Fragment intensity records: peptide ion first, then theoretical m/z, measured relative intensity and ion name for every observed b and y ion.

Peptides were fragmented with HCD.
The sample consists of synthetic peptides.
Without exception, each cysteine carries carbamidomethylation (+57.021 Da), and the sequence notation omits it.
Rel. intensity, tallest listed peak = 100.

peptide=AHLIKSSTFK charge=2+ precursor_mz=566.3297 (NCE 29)
147.113 17 y1
209.103 100 b2
294.181 8 y2
322.187 51 b3
395.229 2 y3
435.271 10 b4
462.282 2 y8^2
482.261 2 y4
493.277 2 b9^2
530.811 35 y9^2
569.293 16 y5
697.388 26 y6
810.472 44 y7
838.478 1 b8
923.556 78 y8
985.547 7 b9

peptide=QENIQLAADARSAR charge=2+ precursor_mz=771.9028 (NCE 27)
175.119 17 y1
258.108 11 b2
333.188 4 y3
372.151 8 b3
485.235 10 b4
560.326 100 y5
586.331 3 y11^2
613.294 8 b5
643.352 51 y12^2
675.353 3 y6
707.873 4 y13^2
726.378 11 b6
746.390 9 y7
797.415 8 b7
817.427 13 y8
868.452 3 b8
930.512 4 y9
983.479 34 b9
1058.570 8 y10
1368.687 13 b13

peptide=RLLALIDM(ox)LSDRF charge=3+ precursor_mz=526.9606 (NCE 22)
166.086 11 y1
284.202 3 b5^2
319.169 6 y5^2
322.187 5 y2
340.745 9 b6^2
383.277 5 b3
392.687 21 y6^2
398.258 14 b7^2
437.214 16 y3
450.200 41 y7^2
454.314 20 b4
471.776 36 b8^2
506.742 14 y8^2
524.246 100 y4
528.318 9 b9^2
567.398 94 b5
571.834 4 b10^2
637.330 45 y5
680.482 48 b6
707.398 12 b12^2
784.366 14 y6
795.509 25 b7
899.393 37 y7
942.544 26 b8
1012.477 4 y8

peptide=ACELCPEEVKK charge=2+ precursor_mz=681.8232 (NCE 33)
147.113 11 y1
232.075 76 b2
275.208 23 y2
361.118 71 b3
374.276 15 y3
445.226 4 y7^2
474.202 19 b4
503.319 13 y4
566.289 2 y9^2
632.361 5 y5
634.232 3 b5
646.305 10 y10^2
729.414 100 y6
889.445 76 y7
1002.529 50 y8
1131.571 48 y9

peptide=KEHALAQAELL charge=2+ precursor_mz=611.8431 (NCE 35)
132.102 41 y1
245.186 92 y2
258.145 7 b2
290.166 4 b5^2
325.685 14 b6^2
374.229 2 y3
389.714 74 b7^2
395.204 20 b3
425.233 98 b8^2
466.241 32 b4
489.754 69 b9^2
546.296 9 b10^2
573.324 1 y5
579.325 43 b5
650.362 48 b6
778.421 42 b7
849.458 55 b8
965.541 1 y9
978.500 100 b9
1091.584 10 b10

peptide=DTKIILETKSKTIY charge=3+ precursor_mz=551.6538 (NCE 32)
182.081 100 y1
217.082 14 b2
295.165 14 y2
342.718 2 b6^2
345.177 16 b3
370.221 7 y6^2
396.213 2 y3
407.239 1 b7^2
420.745 43 y7^2
458.261 41 b4
524.308 5 y4
541.808 15 y9^2
565.327 2 b10^2
571.345 33 b5
598.350 21 y10^2
611.340 24 y5
629.374 8 b11^2
654.892 32 y11^2
679.898 11 b12^2
684.429 11 b6
718.940 19 y12^2
736.440 6 b13^2
739.435 9 y6
769.464 2 y13^2
813.472 7 b7
840.483 11 y7
914.519 2 b8
969.525 9 y8
1082.609 6 y9
1195.693 2 y10

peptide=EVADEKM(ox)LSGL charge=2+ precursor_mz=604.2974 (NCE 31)
132.102 69 y1
189.123 96 y2
229.118 67 b2
276.155 30 y3
300.155 6 b3
415.182 4 b4
454.723 2 y8^2
510.239 2 b9^2
536.275 11 y5
544.225 4 b5
664.370 34 y6
672.320 7 b6
793.412 32 y7
819.355 12 b7
908.439 52 y8
932.439 13 b8
979.477 100 y9
1019.471 6 b9
1076.493 6 b10

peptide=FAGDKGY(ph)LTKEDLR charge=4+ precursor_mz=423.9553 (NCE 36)
175.119 17 y1
219.113 4 b2
288.203 100 y2
330.687 4 y5^2
381.211 1 y6^2
403.230 14 y3
434.887 1 y10^3
437.753 1 y7^2
532.273 28 y4
559.268 3 y8^2
587.779 10 y9^2
651.826 5 y10^2
660.367 19 y5
761.415 14 y6
874.499 5 y7
1174.550 3 y9

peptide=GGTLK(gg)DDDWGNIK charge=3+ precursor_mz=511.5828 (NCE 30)
115.050 15 b2
147.113 20 y1
216.098 16 b3
260.197 11 y2
309.174 7 y5^2
329.182 2 b4
366.687 3 y6^2
374.240 6 y3
431.261 100 y4
571.320 6 b5
602.783 41 y9^2
617.341 60 y5
659.325 22 y10^2
686.347 3 b6
709.849 7 y11^2
732.367 22 y6
801.374 2 b7
847.394 12 y7
916.401 6 b8
962.421 23 y8
1204.559 3 y9

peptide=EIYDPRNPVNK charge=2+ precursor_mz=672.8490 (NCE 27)
147.113 23 y1
243.134 23 b2
261.156 31 y2
406.197 4 b3
412.741 70 y7^2
444.714 3 b7^2
457.277 5 y4
470.254 4 y8^2
493.241 4 b8^2
521.224 14 b4
551.786 20 y9^2
608.328 12 y10^2
824.474 100 y7
888.421 14 b7
939.501 11 y8
1084.542 41 b9
1102.564 21 y9
1198.585 20 b10
1215.648 4 y10

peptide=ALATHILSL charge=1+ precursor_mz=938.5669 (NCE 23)
357.213 1 b4
494.272 30 b5
582.361 13 y5
607.356 100 b6
683.409 8 y6
720.440 88 b7
754.446 6 y7
807.472 46 b8

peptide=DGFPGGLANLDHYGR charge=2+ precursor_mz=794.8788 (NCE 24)
232.140 3 y2
320.124 4 b3
395.204 2 y3
531.220 1 b6
532.263 4 y4
558.283 1 y10^2
635.320 100 y12^2
644.304 2 b7
647.290 3 y5
708.855 5 y13^2
715.341 1 b8
737.365 9 y14^2
760.374 2 y6
874.417 4 y7
945.454 7 y8
1115.559 2 y10
1172.581 4 y11
1269.633 12 y12

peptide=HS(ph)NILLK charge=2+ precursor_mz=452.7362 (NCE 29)
147.113 87 y1
260.197 51 y2
266.599 4 b4^2
305.065 12 b2
373.281 17 y3
419.107 7 b3
532.192 100 b4
600.408 5 y5
645.276 84 b5
758.360 20 b6
767.406 10 y6